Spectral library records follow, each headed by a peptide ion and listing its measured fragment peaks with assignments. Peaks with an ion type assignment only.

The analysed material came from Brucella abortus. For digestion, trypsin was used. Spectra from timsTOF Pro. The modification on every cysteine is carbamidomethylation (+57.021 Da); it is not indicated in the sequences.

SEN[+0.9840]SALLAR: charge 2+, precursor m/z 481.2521
mz 745.421 | y 100 | label y7
mz 543.362 | y 37 | label y5
mz 472.328 | y 23 | label y4
mz 630.398 | y 21 | label y6
mz 359.239 | y 14 | label y3
mz 874.462 | y 10 | label y8
mz 728.398 | y 8 | label y7-NH3
mz 401.131 | y 7 | label b4-H2O
mz 217.085 | y 5 | label b2
mz 342.217 | y 4 | label y3-NH3
mz 472.238 | y 3 | label precursor-H2O++
mz 490.186 | y 3 | label b5
P(correct): 0.99

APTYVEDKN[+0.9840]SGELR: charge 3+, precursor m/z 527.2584
mz 1411.669 | y 100 | label y12
mz 1508.719 | y 90 | label y13
mz 561.300 | y 82 | label y5
mz 676.329 | y 68 | label y6
mz 503.577 | y 54 | label y13+++
mz 1147.561 | y 48 | label y10
mz 919.444 | y 40 | label y8
mz 804.424 | y 35 | label y7
mz 655.807 | y 18 | label y11++
mz 237.123 | y 17 | label TY-CO internal
mz 515.747 | y 14 | label y9-H2O++
mz 1048.496 | y 14 | label y9
mz 265.119 | y 13 | label TY internal
mz 590.286 | y 10 | label PTYVE internal
mz 745.866 | y 9 | label y13-H2O++
mz 288.205 | y 9 | label y2
mz 270.144 | y 6 | label b3
mz 532.273 | y 6 | label b5
mz 488.202 | y 6 | label EDKN[+0.9840] internal
mz 244.130 | y 6 | label DK internal
mz 786.404 | y 5 | label y7-H2O
mz 446.186 | y 5 | label DKN[+0.9840]S internal
P(correct): 0.99

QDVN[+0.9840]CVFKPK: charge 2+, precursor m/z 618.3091
mz 893.466 | y 100 | label y7
mz 244.166 | y 43 | label y2
mz 519.328 | y 35 | label y4
mz 244.093 | y 31 | label b2
mz 545.258 | y 30 | label b9++
mz 496.761 | y 22 | label y8++
mz 458.191 | y 18 | label b4
mz 992.525 | y 14 | label y8
mz 778.440 | y 10 | label y6
mz 326.135 | y 7 | label b3-NH3
P(correct): 0.99

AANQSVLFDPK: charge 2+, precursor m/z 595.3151
mz 805.443 | y 100 | label y7
mz 619.345 | y 57 | label y5
mz 244.166 | y 36 | label y2
mz 506.262 | y 30 | label y4
mz 933.505 | y 20 | label y8
mz 553.275 | y 13 | label b6-H2O
mz 718.405 | y 8 | label y6
mz 359.192 | y 8 | label y3
mz 1047.546 | y 8 | label y9
mz 586.807 | y 6 | label precursor-NH3++
mz 472.214 | y 6 | label b5
mz 239.116 | y 6 | label b3-H2O
mz 667.335 | y 6 | label b7-NH3
mz 428.251 | y 5 | label QSVL internal
mz 454.210 | y 5 | label b5-H2O
mz 1030.531 | y 5 | label y9-NH3
mz 240.099 | y 4 | label b3-NH3
mz 455.189 | y 4 | label b5-NH3
mz 261.160 | y 4 | label LF internal
mz 571.283 | y 4 | label b6
P(correct): 0.99